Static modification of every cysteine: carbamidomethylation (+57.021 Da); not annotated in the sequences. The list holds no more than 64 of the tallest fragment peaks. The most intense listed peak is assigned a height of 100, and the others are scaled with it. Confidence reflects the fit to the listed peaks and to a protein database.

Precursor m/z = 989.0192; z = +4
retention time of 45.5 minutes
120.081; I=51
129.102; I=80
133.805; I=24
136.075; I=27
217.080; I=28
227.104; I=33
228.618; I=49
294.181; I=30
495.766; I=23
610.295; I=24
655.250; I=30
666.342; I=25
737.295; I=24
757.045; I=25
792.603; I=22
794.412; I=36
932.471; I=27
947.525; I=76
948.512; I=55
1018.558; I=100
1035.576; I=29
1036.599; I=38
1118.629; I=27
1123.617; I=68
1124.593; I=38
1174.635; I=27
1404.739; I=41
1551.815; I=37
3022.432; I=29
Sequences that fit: {"LKPYVSYLAPESEETPLTAAQLFSEAVAPAIEKDFK": 0.60}
Precursor neutral mass: 3952.048 Da
Fragment annotation:
1018.558 y(9)
129.102 y(1)-H2O
947.525 y(8)
1123.617 y(21)++
120.081 imm F
1404.739 y(13)
1551.815 y(14)
227.104 int(PE)
294.181 y(2)
1035.576 b(9)
217.080 int(ES)
136.075 imm Y
666.342 y(5)

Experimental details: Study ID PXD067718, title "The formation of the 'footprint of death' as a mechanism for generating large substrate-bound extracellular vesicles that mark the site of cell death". The analysed material came from Homo sapiens. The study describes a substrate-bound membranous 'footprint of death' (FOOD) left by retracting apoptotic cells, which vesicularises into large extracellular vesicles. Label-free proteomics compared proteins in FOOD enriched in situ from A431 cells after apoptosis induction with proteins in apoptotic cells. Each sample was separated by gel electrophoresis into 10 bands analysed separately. The proteins underwent trypsin digestion. MS instrument: Orbitrap Eclipse | fragmentation: HCD.